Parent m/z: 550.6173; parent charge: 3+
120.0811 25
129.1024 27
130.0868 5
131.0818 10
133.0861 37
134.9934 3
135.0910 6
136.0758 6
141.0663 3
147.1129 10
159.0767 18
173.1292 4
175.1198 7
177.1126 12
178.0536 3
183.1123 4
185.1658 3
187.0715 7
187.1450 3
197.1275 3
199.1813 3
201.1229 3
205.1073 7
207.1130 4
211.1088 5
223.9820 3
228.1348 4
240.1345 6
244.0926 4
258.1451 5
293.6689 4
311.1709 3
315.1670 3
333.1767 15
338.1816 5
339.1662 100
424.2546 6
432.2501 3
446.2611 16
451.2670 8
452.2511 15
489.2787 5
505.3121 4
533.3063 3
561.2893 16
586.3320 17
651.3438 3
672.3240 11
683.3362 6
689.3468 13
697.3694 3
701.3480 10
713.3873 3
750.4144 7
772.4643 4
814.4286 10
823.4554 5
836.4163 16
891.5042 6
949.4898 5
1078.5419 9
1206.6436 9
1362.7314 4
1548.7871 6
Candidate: TGEGVKEIFQDIGEK (0.99)
Monoisotopic mass: 1648.8308 Da
Bond coverage: 12 of 14
Source protein: GTP-binding protein YPT52 (YPT52, P36018)
Location: 178-192
Species: Saccharomyces cerevisiae
Observed mass: 1648.830 Da
Residues the ladder does not order: G4-V5, G13-E14
Fragment matches: 129.1024 y1-H2O; 120.0811 imm F; 159.0767 b2; 836.4163 y7; 446.2611 y4; 561.2893 y5; 333.1767 y3; 689.3468 y6; 672.3240 y6-NH3; 147.1129 y1; 701.3480 b7; 131.0818 a2; 814.4286 b8; 1206.6436 y10; 1078.5419 y9; 1548.7871 y14; 683.3362 b7-H2O; 258.1451 y2-H2O; 949.4898 y8; 130.0868 y1-NH3; 244.0926 internal GEG; 1362.7314 y12; 315.1670 y3-H2O; 141.0663 b2-H2O

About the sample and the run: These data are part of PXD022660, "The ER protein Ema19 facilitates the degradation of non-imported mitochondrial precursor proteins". The study covers Chlamydomonas reinhardtii and Saccharomyces cerevisiae. Sample details: material: cell lysate; medium: full medium with 2% glucose; extract: GFP-Trap co-immunoprecipitation, on-bead tryptic digest. The digestion used trypsin. Instrument used: Q Exactive HF. Note that fragments of known charge are reported as if singly charged.